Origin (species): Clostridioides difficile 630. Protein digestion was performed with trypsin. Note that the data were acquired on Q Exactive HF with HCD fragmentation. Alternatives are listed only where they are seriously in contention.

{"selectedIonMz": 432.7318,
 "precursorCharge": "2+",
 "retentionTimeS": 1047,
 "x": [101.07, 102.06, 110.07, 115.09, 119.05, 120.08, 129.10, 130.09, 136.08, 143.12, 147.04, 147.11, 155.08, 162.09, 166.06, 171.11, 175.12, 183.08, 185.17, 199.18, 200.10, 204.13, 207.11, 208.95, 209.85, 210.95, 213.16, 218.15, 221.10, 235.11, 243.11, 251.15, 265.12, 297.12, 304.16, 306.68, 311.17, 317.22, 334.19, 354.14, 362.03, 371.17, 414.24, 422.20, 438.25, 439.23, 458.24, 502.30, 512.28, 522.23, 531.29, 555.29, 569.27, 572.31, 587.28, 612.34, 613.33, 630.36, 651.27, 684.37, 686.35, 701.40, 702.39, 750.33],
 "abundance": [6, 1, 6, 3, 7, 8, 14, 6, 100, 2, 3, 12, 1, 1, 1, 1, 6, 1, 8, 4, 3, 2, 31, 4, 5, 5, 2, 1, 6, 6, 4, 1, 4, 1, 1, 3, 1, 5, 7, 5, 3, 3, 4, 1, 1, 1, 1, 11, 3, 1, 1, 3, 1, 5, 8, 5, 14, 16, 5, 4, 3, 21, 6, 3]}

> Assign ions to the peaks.
147.11 -> y1, 317.22 -> y3, 502.30 -> y5, 630.36 -> y6, 701.40 -> y7, 235.11 -> b2, 129.10 -> y1-H2O, 130.09 -> y1-NH3, 613.33 -> y6-NH3, 684.37 -> y7-NH3, 207.11 -> a2, 143.12 -> internal GI-CO, 171.11 -> internal GI, 200.10 -> internal AQ, 243.11 -> internal ANG, 371.17 -> internal QANG, 101.07 -> imm. Q, 136.08 -> imm. Y

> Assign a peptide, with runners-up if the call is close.
YAQANGIK (0.99)

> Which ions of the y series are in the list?
y1, y3, y5, y6 and y7.

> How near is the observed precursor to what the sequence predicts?
Referenced to the computed m/z of 432.7323, the error is -1.2 ppm.

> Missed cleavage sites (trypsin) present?
Missed cleavages: none.